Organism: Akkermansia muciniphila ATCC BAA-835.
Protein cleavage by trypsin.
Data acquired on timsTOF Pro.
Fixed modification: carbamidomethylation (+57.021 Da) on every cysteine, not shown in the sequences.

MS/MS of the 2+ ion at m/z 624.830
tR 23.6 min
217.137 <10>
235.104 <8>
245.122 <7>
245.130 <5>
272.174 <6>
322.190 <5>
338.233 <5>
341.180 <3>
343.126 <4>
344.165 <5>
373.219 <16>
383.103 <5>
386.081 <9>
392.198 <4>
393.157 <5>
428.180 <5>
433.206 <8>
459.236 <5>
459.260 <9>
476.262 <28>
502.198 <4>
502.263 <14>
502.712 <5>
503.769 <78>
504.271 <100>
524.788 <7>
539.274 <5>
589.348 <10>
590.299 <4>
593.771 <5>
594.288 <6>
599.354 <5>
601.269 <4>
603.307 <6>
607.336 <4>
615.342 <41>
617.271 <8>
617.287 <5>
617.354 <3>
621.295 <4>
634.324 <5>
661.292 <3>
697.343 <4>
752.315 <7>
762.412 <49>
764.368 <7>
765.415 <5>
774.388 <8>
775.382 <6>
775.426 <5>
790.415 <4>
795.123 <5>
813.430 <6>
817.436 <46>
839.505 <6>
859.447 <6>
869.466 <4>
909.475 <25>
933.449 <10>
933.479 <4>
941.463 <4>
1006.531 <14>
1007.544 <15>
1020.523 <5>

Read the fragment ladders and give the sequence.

A neutral mass of 1247.645 Da follows from the precursor at m/z 624.830 with charge 2+.

Stepping through the y ions from the C-terminus, beginning from water plus a proton (19.018):
y2 272.174: +253.156 = tentatively P + R, order unknown
y3 373.219: +101.045 = T
y4 502.263: +129.044 = E
y5 615.342: +113.079 = L/I
y6 762.412: +147.070 = F
y7 909.475: +147.063 = F
y8 1006.531: +97.056 = P
From the end of the y ladder to the whole peptide (MH+): 242.12 = tentatively E + L/I, or K + N, order unknown

So far the sequence reads <gap 242.12>PFFLET<gap 253.156>, with masses in place of the unread parts. Leu and Ile weigh the same, so both are written L.

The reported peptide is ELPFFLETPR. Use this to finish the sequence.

EL accounts for the 242.12 gap (calc. 242.127).
PR accounts for the 253.156 gap (calc. 253.154).
Whole peptide: calculated 1247.655 Da, measured 1247.645.

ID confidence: 90%
Annotation: y2 at 272.174 | y3 at 373.219 | y4 at 502.263 | y5 at 615.342 | y6 at 762.412 | y7 at 909.475 | y8 at 1006.531 | y8++ at 503.769 | b5 at 634.324 | int. PFF at 392.198